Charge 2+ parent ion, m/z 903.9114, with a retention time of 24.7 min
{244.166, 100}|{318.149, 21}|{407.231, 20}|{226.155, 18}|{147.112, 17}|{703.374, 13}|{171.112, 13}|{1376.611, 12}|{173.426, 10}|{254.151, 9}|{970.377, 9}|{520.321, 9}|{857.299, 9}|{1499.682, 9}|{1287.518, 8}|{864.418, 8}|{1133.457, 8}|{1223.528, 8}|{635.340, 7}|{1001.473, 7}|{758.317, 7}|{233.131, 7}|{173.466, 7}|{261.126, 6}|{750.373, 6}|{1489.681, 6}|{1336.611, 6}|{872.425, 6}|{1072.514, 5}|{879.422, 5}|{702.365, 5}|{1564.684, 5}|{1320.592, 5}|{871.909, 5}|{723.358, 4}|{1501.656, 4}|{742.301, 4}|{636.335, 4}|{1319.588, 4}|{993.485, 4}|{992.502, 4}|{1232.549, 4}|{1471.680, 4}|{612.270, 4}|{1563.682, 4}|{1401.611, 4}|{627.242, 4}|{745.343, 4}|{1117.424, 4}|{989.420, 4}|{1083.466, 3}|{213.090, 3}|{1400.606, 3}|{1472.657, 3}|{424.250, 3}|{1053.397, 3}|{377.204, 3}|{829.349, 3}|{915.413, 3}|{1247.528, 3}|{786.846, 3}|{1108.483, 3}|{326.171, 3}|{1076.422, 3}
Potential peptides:
1) GLM[+15.9949]LGSC[+57.0215]AHNN[+0.9840]DIYPK - fairly high, 95%
Mass error: +0.3 ppm
Matched intensity: 66%
Bond coverage: 14 of 15
Precursor neutral mass: 1805.808 Da
Order not fixed by the main ion series: G1-L2
Annotation:
147.112,y1
171.112,b2
226.155,y2-H2O
233.131,YP-CO internal
244.166,y2
254.151,b3-CH4SO
261.126,YP internal
318.149,b3
407.231,y3
520.321,y4
635.340,y5
745.343,y13++
750.373,y6
864.418,y7
879.422,b9-CH4SO
1001.473,y8
1072.514,y9
1232.549,y10
1287.518,b12
1319.588,y11
1320.592,y11 13C
1336.611,b13-CH4SO
1376.611,y12
1400.606,b13
1401.611,b13 13C
1471.680,y13-H2O
1472.657,y13-NH3
1489.681,y13
1563.682,b14
1564.684,b14 13C

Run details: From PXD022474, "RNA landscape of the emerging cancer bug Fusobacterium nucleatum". The sample is from Fusobacterium nucleatum subsp. nucleatum ATCC 23726. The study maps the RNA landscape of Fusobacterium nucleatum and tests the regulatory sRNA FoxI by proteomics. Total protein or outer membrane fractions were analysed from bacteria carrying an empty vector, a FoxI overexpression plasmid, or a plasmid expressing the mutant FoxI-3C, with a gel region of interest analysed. Sample conditions: strain: ATCC 23726. Enzyme: trypsin. Instrument: Orbitrap Fusion (fragmentation by HCD).